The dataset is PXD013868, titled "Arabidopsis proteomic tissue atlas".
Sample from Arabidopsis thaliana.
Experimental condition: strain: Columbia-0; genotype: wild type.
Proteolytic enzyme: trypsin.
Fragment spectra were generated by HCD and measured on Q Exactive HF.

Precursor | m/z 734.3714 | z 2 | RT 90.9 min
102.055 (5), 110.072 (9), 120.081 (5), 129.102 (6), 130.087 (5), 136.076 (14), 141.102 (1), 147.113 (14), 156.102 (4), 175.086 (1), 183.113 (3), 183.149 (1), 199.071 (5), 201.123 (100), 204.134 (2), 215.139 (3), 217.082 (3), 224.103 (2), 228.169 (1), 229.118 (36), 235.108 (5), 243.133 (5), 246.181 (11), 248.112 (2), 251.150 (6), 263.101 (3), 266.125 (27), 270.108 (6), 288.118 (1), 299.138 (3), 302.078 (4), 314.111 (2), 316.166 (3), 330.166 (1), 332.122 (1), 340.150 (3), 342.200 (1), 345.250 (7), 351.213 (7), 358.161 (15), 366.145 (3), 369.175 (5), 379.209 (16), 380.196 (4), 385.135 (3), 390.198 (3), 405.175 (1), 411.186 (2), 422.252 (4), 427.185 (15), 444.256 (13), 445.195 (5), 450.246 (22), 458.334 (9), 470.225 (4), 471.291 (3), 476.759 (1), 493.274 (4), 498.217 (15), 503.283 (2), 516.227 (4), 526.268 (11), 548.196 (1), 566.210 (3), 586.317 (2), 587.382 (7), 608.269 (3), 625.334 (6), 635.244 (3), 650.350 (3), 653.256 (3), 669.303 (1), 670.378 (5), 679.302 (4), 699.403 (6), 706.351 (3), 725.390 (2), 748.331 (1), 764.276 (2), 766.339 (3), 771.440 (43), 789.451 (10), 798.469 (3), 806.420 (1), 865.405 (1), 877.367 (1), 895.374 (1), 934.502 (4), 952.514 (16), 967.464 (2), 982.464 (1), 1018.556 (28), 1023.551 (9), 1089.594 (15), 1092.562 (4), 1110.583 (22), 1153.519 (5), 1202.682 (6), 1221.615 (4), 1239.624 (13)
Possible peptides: {"DIESAYW(ox)ELVVK": "90%"}
Modified residues: oxidation on W7
Molecular formula: C68H102N14O22
Neutral mass: 1466.728 Da
Peak identities: 147.113 y1 +K; 246.181 y2 +V; 345.250 y3 +V; 458.334 y4 +L; 587.382 y5 +E; 789.451 y6 +W(ox); 952.514 y7 +Y; 476.759 y7++; 1023.551 y8 +A; 1110.583 y9 +S; 1239.624 y10 +E; 229.118 b2 +DI; 358.161 b3 +E; 445.195 b4 +S; 516.227 b5 +A; 129.102 y1-H2O; 130.087 y1-NH3; 228.169 y2-H2O; 771.440 y6-H2O; 934.502 y7-H2O; 1221.615 y10-H2O; 340.150 b3-H2O; 427.185 b4-H2O; 498.217 b5-H2O; 201.123 a2; 330.166 a3; 199.071 internal ES-H2O; 215.139 internal IE-CO; 217.082 internal ES; 235.108 internal AY; 243.133 internal IE; 270.108 internal ESA-H2O; 288.118 internal ESA; 314.111 internal W(ox)E-H2O; 332.122 internal W(ox)E; 342.200 internal ELV; 366.145 internal YW(ox); 608.269 internal YW(ox)EL; 102.055 imm(E); 136.076 imm(Y)